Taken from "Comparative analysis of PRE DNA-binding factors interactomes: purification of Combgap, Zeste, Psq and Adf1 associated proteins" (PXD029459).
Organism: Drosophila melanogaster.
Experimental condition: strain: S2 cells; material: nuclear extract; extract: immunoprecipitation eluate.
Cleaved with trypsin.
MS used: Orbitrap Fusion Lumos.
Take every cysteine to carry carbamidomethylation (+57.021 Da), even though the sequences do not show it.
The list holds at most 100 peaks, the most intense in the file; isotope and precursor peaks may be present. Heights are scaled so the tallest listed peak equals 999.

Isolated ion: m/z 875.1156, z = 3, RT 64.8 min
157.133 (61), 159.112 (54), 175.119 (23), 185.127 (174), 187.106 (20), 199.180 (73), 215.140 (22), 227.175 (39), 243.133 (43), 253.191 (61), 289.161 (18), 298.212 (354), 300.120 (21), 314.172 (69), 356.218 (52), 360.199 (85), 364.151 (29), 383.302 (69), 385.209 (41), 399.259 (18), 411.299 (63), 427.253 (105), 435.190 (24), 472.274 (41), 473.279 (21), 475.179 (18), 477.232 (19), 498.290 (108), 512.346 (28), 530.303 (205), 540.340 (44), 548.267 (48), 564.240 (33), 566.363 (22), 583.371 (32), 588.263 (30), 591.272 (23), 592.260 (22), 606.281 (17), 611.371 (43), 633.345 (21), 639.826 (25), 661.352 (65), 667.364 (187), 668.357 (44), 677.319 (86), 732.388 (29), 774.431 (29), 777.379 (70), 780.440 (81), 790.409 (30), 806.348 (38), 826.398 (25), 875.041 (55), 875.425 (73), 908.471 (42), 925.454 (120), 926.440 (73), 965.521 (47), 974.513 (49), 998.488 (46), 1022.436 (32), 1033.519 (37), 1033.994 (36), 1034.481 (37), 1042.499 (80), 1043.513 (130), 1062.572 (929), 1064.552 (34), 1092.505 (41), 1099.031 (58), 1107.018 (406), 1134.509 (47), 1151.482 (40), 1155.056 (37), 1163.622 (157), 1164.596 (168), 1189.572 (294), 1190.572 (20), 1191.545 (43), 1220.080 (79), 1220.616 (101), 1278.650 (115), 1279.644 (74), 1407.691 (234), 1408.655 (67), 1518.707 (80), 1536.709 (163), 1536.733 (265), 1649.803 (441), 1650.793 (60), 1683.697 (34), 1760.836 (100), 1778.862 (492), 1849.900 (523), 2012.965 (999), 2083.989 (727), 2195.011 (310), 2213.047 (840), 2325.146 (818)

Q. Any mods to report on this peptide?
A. The answer is no.

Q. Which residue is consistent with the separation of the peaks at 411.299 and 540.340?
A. The spacing of 129.041 matches glutamate (E), whose residue mass is 129.043.

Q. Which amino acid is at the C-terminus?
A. Residue: arginine (R).

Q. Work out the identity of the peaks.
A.
* 175.119 = y1
* 289.161 = y2
* 360.199 = y3
* 530.303 = y5
* 667.364 = y6
* 780.440 = y7
* 965.521 = y9
* 1062.572 = y10
* 1163.622 = y11
* 1278.650 = y12
* 639.826 = y12++
* 1407.691 = y13
* 1536.733 = y14
* 1649.803 = y15
* 1778.862 = y16
* 1849.900 = y17
* 925.454 = y17++
* 2012.965 = y18
* 2083.989 = y19
* 1042.499 = y19++
* 2213.047 = y20
* 1107.018 = y20++
* 185.127 = b2
* 298.212 = b3
* 411.299 = b4
* 540.340 = b5
* 611.371 = b6
* 774.431 = b7
* 974.513 = b9
* 1518.707 = y14-H2O
* 1760.836 = y16-H2O
* 998.488 = y18-NH3++
* 1033.994 = y19-NH3++
* 2195.011 = y20-H2O
* 1155.056 = y21-NH3++
* 157.133 = a2
* 383.302 = a4
* 512.346 = a5
* 199.180 = LI-CO internal
* 215.140 = IE-CO internal
* 227.175 = LI internal
* 243.133 = IE internal
* 314.172 = IEA internal
* 356.218 = LIE internal
* 364.151 = EAY internal
* 427.253 = ALIE internal
* 477.232 = IEAY internal
* 1279.644 = y12 M+1
* 1650.793 = y15 M+1

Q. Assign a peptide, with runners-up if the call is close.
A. LALIEAYAELEEDTPGQIHGIANR
Estimated confidence: 0.99

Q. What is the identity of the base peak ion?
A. mz=2012.965; ion=y18; description=the last 18 residues (YAELEEDTPGQIHGIANR), charge 1+

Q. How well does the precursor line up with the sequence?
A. Error in ppm: -1.5 (calculated m/z 875.1169).

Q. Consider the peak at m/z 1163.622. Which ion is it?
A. The peak at m/z 1163.622 is assigned to y11, which represents the last 11 residues (TPGQIHGIANR), charge 1+.

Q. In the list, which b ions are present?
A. b2, b3, b4, b5, b6, b7 and b9.